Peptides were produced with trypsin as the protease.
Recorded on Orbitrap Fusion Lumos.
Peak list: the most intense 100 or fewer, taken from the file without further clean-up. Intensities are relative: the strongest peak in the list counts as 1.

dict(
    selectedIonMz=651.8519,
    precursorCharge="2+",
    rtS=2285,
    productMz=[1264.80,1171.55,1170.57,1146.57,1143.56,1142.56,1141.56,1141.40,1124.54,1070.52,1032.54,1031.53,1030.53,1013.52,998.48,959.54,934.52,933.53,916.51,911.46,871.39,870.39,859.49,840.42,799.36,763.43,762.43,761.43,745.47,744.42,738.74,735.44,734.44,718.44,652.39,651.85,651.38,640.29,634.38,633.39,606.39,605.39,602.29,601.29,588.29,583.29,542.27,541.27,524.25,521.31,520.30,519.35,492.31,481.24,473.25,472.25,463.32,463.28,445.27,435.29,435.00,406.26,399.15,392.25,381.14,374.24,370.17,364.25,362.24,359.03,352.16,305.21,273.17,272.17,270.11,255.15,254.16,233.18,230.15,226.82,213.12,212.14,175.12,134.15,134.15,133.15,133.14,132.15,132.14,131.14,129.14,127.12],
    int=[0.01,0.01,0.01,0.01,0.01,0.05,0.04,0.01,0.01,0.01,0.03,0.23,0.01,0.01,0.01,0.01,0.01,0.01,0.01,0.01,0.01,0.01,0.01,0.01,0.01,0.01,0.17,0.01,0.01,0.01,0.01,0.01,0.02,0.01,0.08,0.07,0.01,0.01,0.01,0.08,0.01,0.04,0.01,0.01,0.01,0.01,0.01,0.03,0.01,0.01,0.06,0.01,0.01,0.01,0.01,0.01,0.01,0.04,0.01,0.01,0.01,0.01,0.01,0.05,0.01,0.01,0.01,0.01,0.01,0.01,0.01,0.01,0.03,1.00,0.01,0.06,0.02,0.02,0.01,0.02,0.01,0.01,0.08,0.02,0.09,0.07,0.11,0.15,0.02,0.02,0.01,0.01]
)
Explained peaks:
y1 +R	175.12
y2 +P	272.17
y5 +PGD	541.27
y8 +GIE	840.42
y9 +A	911.46
b1 +(tmtpro)-S	392.25
b2 +A	463.28
b3 +G	520.30
b4 +I	633.39
b5 +E	762.43
b6 +P	859.49
b7 +G	916.51
b8 +D	1031.53
y2-H2O	254.16
y2-NH3	255.15
y3-NH3	370.17
y5-NH3	524.25
b2-H2O	445.27
b5-H2O	744.42
b8-H2O	1013.52
a1	364.25
a2	435.29
a3	492.31
a4	605.39
a5	734.44
precursor^2	651.85
int(PGD)	270.11
int(EPGD)	399.15
tag ion	305.21
reporter	127.12
reporter	129.14
reporter	131.14
reporter	132.14
reporter	132.15
reporter	133.14
reporter	133.15
reporter	134.15
reporter	134.15
y2 iso1	273.17
b3 iso1	521.31
y5 iso1	542.27
a4 iso1	606.39
a5 iso1	735.44
b5 iso1	763.43
b8 iso1	1032.54
Putative peptide: (tmtpro)-SAGIEPGDPR
Chance of being right: 99%
Competing matches: none in contention
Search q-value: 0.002
Peptide ends: one end was not made by the enzyme